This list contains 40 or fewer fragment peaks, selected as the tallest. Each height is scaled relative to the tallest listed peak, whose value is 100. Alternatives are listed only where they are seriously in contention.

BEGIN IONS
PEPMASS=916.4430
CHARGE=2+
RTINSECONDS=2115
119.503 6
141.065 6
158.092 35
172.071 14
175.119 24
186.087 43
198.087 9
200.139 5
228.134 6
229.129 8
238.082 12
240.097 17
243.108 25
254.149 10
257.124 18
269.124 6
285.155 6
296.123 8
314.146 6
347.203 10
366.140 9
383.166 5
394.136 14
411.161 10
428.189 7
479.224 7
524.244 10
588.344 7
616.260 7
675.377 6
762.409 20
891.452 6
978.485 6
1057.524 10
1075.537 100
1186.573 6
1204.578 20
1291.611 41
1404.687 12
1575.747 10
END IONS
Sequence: NAAGNLSEPSESSGAITAR
Probability correct: 99%
Close rivals: none
Formula: C73H122N24O31
Intensity explained: 83%
Bond coverage: 14 of 18
Taxon: Oryctolagus cuniculus
Observed mass: 1830.871 Da
Residues the ladder does not order: N1-A2, G14-I16, T17-A18
Peak labels: 158.092 a2 | 172.071 GN internal | 175.119 y1 | 186.087 b2 | 200.139 NL-CO internal | 228.134 NL internal | 229.129 a3 | 240.097 b3-NH3 | 243.108 AGN internal | 257.124 b3 | 285.155 GNL internal | 314.146 b4 | 347.203 y3 | 411.161 b5-NH3 | 428.189 b5 | 524.244 b6-NH3 | 588.344 y6 | 675.377 y7 | 762.409 y8 | 891.452 y9 | 978.485 y10 | 1057.524 y11-H2O | 1075.537 y11 | 1186.573 y12-H2O | 1204.578 y12 | 1291.611 y13 | 1404.687 y14 | 1575.747 y16

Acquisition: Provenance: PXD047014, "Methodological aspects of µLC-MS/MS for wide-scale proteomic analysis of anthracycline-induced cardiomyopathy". Derived from Oryctolagus cuniculus. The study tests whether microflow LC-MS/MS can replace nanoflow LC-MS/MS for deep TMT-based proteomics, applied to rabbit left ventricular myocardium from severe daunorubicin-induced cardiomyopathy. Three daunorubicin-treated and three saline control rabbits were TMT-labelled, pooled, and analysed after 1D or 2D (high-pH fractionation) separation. Sample conditions: strain: New Zealand White; material: left ventricular myocardium; tmt channels: daunorubicin-treated and saline control, 3 animals each. The peptides come from proteins digested with trypsin. Fragmentation was carried out by HCD, with Q Exactive as the instrument.